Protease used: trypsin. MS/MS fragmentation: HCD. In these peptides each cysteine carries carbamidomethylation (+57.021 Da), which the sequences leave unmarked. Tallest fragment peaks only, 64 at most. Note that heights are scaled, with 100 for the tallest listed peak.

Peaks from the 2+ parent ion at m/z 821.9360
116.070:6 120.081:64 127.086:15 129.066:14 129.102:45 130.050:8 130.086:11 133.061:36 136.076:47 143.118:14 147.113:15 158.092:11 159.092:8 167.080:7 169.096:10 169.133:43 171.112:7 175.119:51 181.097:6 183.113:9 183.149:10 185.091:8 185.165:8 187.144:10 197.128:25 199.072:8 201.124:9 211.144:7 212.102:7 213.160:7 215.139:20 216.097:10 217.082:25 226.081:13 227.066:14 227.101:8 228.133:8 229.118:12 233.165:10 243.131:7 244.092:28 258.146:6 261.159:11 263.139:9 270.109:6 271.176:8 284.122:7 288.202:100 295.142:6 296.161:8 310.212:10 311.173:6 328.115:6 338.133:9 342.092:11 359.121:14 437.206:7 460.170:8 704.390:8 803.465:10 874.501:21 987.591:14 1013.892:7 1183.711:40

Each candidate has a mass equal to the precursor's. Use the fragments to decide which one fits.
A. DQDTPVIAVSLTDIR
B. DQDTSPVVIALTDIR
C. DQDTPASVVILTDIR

Answer: A, DQDTPVIAVSLTDIR.

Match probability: 99%
Interpreted peaks:
288.202: y2
175.119: y1
1183.711: y11
244.092: b2
874.501: y8
987.591: y9
359.121: b3
227.066: b2-NH3
226.081: b2-H2O
158.092: y1-NH3
342.092: b3-NH3
310.212: int. PVI
216.097: a2
803.465: y7
271.176: y2-NH3
704.390: y6
460.170: b4
258.146: int. AVS